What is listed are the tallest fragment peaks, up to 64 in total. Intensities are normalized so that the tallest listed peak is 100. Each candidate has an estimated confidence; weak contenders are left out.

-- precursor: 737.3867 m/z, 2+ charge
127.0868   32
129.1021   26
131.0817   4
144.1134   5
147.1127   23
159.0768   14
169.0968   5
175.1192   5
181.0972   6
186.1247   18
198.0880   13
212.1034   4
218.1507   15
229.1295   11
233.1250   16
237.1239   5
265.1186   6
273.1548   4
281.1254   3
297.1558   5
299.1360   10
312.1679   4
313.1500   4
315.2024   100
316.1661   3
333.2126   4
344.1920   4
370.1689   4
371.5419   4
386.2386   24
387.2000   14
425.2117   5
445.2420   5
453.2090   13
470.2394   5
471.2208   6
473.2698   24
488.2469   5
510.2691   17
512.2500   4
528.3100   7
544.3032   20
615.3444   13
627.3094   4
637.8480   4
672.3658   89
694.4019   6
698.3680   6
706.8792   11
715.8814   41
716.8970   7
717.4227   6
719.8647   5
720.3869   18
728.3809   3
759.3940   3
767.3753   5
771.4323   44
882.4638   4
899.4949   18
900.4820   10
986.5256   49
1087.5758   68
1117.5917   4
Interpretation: ASGK(+43.01)TSQVGAASAPAK (60%) or (+43.01)-ASGKTSQVGAASAPAK (35%)
From protein: Treacle protein (TCOF1, Q13428) | Species: Homo sapiens | Neutral mass: 1472.759 Da
Peak assignments for the first candidate: [(129.1021, "y1-H2O"), (131.0817, "a2"), (147.1127, "y1"), (159.0768, "b2"), (169.0968, "internal AP"), (198.0880, "b3-H2O"), (218.1507, "y2"), (229.1295, "internal GK(+43.01)"), (273.1548, "internal K(+43.01)T"), (315.2024, "y3"), (370.1689, "b4-NH3"), (386.2386, "y4"), (387.2000, "b4"), (470.2394, "b5-H2O"), (471.2208, "b5-NH3"), (473.2698, "y5"), (488.2469, "b5"), (544.3032, "y6"), (615.3444, "y7"), (672.3658, "y8"), (728.3809, "precursor-H2O++"), (771.4323, "y9"), (882.4638, "y10-NH3"), (899.4949, "y10"), (986.5256, "y11"), (1087.5758, "y12")]

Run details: Sample: Homo sapiens. Experimental condition: strain: LoVo. Protease used: trypsin. Fragmentation was done with HCD.